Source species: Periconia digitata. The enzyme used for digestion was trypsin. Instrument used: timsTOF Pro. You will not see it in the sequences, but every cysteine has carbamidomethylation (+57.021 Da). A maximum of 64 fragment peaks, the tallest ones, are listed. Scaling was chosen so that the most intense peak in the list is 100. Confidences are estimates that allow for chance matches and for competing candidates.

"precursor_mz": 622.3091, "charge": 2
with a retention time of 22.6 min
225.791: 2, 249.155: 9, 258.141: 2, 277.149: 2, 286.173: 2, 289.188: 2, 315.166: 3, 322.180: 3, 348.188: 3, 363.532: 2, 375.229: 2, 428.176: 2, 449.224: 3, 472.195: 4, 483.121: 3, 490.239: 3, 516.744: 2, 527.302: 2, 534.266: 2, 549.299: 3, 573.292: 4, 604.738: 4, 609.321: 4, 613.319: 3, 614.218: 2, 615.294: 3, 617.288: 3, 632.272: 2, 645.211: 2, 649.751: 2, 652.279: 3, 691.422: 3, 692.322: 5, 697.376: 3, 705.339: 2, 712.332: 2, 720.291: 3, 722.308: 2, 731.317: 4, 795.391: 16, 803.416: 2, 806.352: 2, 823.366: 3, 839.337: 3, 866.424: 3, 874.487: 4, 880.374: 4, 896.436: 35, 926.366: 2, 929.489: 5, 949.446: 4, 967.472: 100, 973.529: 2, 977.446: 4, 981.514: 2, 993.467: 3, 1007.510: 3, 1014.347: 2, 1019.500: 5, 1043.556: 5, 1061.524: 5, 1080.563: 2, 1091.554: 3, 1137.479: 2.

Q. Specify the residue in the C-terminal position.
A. Lysine [K].

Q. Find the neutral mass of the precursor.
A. The neutral mass is 1242.604 Da, from (m/z − 1.00728) × 2.

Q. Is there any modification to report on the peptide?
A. No, none to report.

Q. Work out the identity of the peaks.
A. 249.155 is a2, 258.141 is y2-H2O, 348.188 is b3, 375.229 is y3, 609.321 is y5, 613.319 is precursor-H2O++, 617.288 is b6-H2O, 795.391 is y7, 896.436 is y8, 949.446 is y9-H2O, 967.472 is y9, 1080.563 is y10

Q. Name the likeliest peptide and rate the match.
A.
#1 YIATDASFVEK (confidence 0.99)

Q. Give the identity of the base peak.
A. m/z 967.472 is labelled y9, which refers to the last 9 residues (ATDASFVEK), charge 1+.

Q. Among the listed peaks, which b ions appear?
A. b3.